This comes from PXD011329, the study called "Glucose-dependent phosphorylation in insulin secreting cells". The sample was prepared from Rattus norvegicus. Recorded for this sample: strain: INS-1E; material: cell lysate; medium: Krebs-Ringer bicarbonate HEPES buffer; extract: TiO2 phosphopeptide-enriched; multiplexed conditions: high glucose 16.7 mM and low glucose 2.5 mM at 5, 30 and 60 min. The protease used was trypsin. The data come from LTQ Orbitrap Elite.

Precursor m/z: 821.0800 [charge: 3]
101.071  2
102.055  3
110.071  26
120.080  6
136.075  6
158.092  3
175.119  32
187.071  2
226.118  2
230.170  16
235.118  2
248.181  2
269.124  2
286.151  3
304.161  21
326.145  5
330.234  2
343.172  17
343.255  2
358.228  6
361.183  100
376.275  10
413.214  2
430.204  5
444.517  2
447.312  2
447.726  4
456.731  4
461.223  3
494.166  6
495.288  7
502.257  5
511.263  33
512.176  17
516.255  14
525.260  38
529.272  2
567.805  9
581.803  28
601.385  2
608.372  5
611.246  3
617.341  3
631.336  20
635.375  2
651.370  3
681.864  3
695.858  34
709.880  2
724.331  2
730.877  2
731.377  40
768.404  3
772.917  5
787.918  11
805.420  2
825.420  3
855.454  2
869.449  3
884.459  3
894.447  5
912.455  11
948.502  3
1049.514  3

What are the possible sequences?
[+229.1629]-QHLC[+57.0215]GSHLVEALYLVC[+47.9847]GER (confidence 90%)

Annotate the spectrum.
101.071 imm. Q | 102.055 imm. E | 110.071 imm. H | 136.075 imm. Y | 158.092 y1-NH3+ | 175.119 y1+ | 187.071 internal GE | 230.170 whole tag | 286.151 y2-H2O+ | 304.161 y2+ | 330.234 a1+ | 343.172 y3-H2O+ | 358.228 b1+ | 361.183 y3+ | 413.214 b5++ | 447.726 b6-H2O++ | 456.731 b6++ | 494.166 y4-H2O+ | 495.288 b2+ | 512.176 y4+ | 516.255 b7-H2O++ | 525.260 b7++ | 581.803 b8++ | 608.372 b3+ | 611.246 y5+ | 631.336 b9++ | 695.858 b10++ | 724.331 y6+ | 731.377 b11++ | 768.404 b4+ | 787.918 b12++ | 825.420 b5+ | 869.449 b13++ | 884.459 a6+ | 894.447 b6-H2O+ | 912.455 b6+ | 1049.514 b7+

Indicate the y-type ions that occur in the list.
y1, y2, y3, y4, y5 and y6.

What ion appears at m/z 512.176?
Ion y4+ is the peak at m/z 512.176: the last 4 residues (CGER), charge 1+.

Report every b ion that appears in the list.
b1, b2, b3, b4, b5, b6, b7, b8, b9, b10, b11, b12 and b13.

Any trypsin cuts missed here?
Missed sites: 0.